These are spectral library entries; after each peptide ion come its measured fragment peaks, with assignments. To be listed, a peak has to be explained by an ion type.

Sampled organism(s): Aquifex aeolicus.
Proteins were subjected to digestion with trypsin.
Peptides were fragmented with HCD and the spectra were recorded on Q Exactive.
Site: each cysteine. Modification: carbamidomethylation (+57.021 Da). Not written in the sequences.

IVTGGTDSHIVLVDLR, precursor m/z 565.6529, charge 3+
158.0922 [2] <y1-NH3>
159.0763 [3] <int TG>
173.1287 [2] <int VT-CO>
175.1190 [10] <y1>
185.1649 [80] <a2>
201.1236 [4] <int VT>
213.1597 [31] <b2>
216.0982 [3] <int TGG>
225.0986 [4] <int SH>
271.1754 [3] <y2-NH3>
288.2029 [100] <y2>
314.2079 [3] <b3>
338.1815 [3] <int SHI>
403.2299 [9] <y3>
482.8012 [4] <y8^2>
502.2988 [7] <y4>
526.3190 [4] <y9^2>
583.8247 [3] <y10^2>
615.3827 [19] <y5>
634.3522 [2] <y11^2>
662.8658 [7] <y12^2>
682.3698 [3] <y13-H2O^2>
691.3749 [16] <y13^2>
714.4509 [36] <y6>
732.8920 [11] <y14-H2O^2>
741.8992 [61] <y14^2>
782.4319 [3] <y15-H2O^2>
791.4359 [7] <y15^2>
827.5345 [25] <y7>
850.4031 [4] <b9-H2O>
868.4165 [13] <b9>
964.5975 [11] <y8>
981.5006 [7] <b10>
1051.6252 [7] <y9>
1080.5658 [5] <b11>
1166.6515 [5] <y10>
Reliability: near certain, 99%

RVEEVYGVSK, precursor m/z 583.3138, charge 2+
216.1333 [17] <y2-H2O>
234.1443 [89] <y2>
553.2953 [15] <y5>
574.8054 [38] <p-NH3^2>
613.3297 [33] <b5>
776.3943 [25] <b6>
833.4169 [100] <b7>
932.4832 [74] <b8>
1019.5131 [29] <b9>
Reliability: near certain, 99%